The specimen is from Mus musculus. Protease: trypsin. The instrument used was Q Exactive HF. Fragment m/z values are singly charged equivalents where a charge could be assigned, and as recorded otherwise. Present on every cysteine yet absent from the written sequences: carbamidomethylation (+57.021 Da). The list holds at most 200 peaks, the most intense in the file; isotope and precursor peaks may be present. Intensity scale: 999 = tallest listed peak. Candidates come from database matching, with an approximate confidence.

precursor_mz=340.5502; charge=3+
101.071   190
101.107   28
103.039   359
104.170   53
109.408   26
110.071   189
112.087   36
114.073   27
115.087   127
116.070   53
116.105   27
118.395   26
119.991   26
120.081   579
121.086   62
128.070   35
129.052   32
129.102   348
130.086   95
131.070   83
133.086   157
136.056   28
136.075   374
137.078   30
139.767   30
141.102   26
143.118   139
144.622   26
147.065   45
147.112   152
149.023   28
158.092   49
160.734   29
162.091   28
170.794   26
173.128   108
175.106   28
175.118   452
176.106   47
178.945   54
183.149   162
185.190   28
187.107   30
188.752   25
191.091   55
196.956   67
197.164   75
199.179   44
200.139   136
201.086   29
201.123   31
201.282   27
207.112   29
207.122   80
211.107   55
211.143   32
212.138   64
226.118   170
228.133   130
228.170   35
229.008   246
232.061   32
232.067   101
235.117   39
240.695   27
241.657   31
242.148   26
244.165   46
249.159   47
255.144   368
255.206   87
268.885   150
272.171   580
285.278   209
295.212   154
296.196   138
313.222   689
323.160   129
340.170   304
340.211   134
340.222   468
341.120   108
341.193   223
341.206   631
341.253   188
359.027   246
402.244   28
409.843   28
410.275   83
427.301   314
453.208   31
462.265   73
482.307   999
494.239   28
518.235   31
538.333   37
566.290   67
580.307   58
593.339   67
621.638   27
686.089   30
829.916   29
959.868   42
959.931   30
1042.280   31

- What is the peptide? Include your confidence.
  KALPQPLPR (0.99)

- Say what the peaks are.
  immonium Q (101.071), a1 (101.107), immonium R-NH3 (112.087), y1-NH3 (158.092), y1 (175.118), b2 (200.139), y4 2+ (241.657), y2-NH3 (255.144), y2 (272.171), b3-H2O (295.212), b3-NH3 (296.196), b3 (313.222), y7-NH3 2+ (402.244), b4 (410.275), y4 (482.307), b5 (538.333), y5-NH3 (593.339)

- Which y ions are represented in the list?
  y1, y2 and y4.

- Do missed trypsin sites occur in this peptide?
  Total missed: 1 (after K1).

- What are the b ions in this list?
  b2, b3, b4 and b5.

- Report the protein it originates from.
  2-aminoethanethiol dioxygenase (Ado, Q6PDY2), residues 60 to 68.